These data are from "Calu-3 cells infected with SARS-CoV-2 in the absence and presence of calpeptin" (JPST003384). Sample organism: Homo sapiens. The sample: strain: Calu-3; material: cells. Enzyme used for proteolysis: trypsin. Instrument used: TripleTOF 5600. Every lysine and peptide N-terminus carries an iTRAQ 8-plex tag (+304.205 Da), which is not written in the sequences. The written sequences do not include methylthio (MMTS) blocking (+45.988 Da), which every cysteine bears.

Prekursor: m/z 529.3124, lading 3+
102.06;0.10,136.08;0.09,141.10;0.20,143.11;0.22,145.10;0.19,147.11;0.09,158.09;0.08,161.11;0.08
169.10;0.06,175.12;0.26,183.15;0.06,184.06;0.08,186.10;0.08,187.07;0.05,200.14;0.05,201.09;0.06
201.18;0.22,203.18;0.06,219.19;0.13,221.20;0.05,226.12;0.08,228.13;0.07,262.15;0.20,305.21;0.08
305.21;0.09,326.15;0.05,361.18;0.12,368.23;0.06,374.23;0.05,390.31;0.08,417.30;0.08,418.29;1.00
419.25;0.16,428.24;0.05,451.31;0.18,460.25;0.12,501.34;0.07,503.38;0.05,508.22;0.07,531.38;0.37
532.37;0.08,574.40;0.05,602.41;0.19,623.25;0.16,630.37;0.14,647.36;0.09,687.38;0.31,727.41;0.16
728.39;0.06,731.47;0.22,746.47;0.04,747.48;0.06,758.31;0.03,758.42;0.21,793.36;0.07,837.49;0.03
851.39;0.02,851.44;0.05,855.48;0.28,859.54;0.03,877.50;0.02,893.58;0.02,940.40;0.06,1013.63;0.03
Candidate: LLAEPAGGLVGER (very strong, 99%)
Elemental formula: C63[13C]7H120N19[15N]O21; Calculated monoisotopic mass: 1584.9142 Da; Intensity explained: 48%; Bonds covered: 9 of 12; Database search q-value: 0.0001; Source protein: Inositol-tetrakisphosphate 1-kinase (ITPK1, Q13572); Protein's organism: Homo sapiens; Measured neutral mass: 1584.915 Da; Order taken from the database: G7-L9, G11-E12
Interpreted peaks: 175.12 [y(1)], 361.18 [y(3)], 460.25 [y(4)], 687.38 [y(7)], 758.42 [y(8)], 855.48 [y(9)], 428.24 [y(9)++], 418.29 [b(1)], 531.38 [b(2)], 602.41 [b(3)], 731.47 [b(4)], 158.09 [y(1)-NH3], 390.31 [a(1)], 503.38 [a(2)], 187.07 [internal GE], 226.12 [internal PAG], 228.13 [internal GGL], 305.21 [whole tag]